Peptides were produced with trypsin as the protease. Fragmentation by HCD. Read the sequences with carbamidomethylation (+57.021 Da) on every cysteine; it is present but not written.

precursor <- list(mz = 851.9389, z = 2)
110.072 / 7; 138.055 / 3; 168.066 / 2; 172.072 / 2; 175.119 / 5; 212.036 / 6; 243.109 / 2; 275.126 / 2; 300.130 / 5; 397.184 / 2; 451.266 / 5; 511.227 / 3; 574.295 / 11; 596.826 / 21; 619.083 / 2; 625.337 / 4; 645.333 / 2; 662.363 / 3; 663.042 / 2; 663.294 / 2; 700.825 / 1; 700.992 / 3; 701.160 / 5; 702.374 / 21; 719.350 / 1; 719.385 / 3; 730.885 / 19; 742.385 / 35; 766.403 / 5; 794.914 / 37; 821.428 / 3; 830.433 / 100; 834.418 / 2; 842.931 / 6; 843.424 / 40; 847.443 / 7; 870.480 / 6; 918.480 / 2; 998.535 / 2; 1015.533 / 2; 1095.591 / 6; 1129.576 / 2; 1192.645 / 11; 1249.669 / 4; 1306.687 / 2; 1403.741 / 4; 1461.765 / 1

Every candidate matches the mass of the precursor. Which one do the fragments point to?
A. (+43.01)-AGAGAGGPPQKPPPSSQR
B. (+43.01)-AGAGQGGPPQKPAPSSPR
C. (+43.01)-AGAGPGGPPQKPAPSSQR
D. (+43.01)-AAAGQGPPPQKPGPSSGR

Which one? C, (+43.01)-AGAGPGGPPQKPAPSSQR.

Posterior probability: 0.99
Ions assigned: 175.12 (y_1), 574.30 (y_5), 645.33 (y_6), 742.39 (y_7), 870.48 (y_8), 998.54 (y_9), 1095.59 (y_10), 1192.65 (y_11), 596.83 (y_11^2), 1249.67 (y_12), 625.34 (y_12^2), 1306.69 (y_13), 1403.74 (y_14), 702.37 (y_14^2), 730.89 (y_15^2), 766.40 (y_16^2), 794.91 (y_17^2), 172.07 (b_2), 243.11 (b_3), 300.13 (b_4), 397.18 (b_5), 511.23 (b_7), 1129.58 (b_13), 842.93 (parent-18^2), 843.42 (parent-17^2), 451.27 (int. PPQK)